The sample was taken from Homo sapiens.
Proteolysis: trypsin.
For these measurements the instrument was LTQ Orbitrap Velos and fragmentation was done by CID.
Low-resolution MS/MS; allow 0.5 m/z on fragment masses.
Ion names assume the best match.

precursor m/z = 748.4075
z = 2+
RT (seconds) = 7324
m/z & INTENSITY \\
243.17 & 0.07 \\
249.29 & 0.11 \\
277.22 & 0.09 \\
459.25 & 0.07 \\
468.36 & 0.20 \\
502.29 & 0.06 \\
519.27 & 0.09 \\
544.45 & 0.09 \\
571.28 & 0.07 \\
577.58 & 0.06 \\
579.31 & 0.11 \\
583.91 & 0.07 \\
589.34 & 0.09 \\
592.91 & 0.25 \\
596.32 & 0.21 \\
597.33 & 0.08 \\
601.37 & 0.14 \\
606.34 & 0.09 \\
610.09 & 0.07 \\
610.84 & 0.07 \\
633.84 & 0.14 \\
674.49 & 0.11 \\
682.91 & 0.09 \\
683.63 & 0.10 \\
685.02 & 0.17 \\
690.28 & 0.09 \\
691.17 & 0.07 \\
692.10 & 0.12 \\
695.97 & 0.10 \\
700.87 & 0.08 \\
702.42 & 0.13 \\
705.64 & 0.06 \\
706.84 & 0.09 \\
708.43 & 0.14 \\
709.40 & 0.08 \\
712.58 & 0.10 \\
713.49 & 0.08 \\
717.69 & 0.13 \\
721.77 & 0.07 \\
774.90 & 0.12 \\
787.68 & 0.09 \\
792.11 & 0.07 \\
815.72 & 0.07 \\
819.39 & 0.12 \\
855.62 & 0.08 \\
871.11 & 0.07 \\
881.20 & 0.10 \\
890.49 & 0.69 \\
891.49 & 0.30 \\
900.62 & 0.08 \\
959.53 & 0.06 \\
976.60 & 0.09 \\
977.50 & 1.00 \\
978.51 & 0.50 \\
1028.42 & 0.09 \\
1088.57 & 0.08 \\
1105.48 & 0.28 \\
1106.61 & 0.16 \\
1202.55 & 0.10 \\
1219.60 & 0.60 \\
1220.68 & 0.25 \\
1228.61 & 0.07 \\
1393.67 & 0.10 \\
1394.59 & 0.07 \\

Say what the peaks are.
y4 468.36, y5 596.32, y7 890.49, y8 977.50, y9 1105.48, y10 1219.60, y11++ 692.10, b2 277.22, b4 519.27, b5 606.34, b8 1028.42, b10 1228.61, y5-NH3 579.31, y8-H2O 959.53, y9-NH3 1088.57, y9-H2O++ 544.45, y10-NH3 1202.55, b4-NH3 502.29, b5-NH3 589.34, y5 isotope 597.33, y7 isotope 891.49, y8 isotope 978.51, y9 isotope 1106.61, y10 isotope 1220.68

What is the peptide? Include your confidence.
IYNQSFFQSLLK(+8)
Estimated probability: 0.99

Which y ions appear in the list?
y4, y5, y7, y8, y9, y10 and y11.

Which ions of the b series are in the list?
b2, b4, b5, b8 and b10.

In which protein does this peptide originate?
[F-actin]-monooxygenase MICAL1 (MICAL1, Q8TDZ2), residues 264 to 275.